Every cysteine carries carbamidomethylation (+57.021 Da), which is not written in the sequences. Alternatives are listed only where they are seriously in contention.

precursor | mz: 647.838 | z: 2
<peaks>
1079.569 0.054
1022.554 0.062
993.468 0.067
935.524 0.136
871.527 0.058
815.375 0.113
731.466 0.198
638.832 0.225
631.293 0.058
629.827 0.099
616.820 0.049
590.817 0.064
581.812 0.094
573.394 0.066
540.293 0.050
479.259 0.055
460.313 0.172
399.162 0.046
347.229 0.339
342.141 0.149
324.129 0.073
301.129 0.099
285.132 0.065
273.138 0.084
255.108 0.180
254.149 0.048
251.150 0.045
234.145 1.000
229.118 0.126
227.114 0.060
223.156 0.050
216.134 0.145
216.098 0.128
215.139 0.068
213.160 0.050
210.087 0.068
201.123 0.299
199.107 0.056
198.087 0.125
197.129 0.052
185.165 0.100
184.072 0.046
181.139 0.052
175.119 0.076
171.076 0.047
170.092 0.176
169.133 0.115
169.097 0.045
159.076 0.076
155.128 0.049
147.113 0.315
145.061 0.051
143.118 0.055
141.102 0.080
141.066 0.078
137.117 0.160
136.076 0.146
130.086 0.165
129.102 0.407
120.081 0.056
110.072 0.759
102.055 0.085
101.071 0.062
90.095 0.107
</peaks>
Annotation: y(1)-H2O (129.10), y(1)-NH3 (130.09), int GT-H2O (141.07), int GS (145.06), y(1) (147.11), int GT (159.08), int TL-H2O (197.13), b(3)-H2O (198.09), int LS (201.12), int TL (215.14), b(3) (216.10), y(2)-H2O (216.13), y(2) (234.15), b(4)-H2O (255.11), b(5)-H2O (342.14), y(3) (347.23), b(6)-H2O (399.16), y(4) (460.31), y(11) 2+ (540.29), y(5) (573.39), y(12)-H2O 2+ (581.81), y(12) 2+ (590.82), p-H2O 2+ (638.83), y(7) (731.47), y(9)-CH4SO (871.53), y(9) (935.52), y(10) (1022.55), y(11) (1079.57)
Best candidate: GGTGSGM[Oxidation]GTLLLSK
Conf.: 0.50
Other candidates: GGTGSGM[Oxidation]GTLLISK (prob. 0.50)
Leucine and isoleucine cannot be told apart here.
Measured neutral mass: 1293.661 Da

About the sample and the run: Taxon: Homo sapiens. Sample conditions: material: cell lysate; treatment: SPROX oxidation in chemical denaturant. Fragmentation technique: HCD.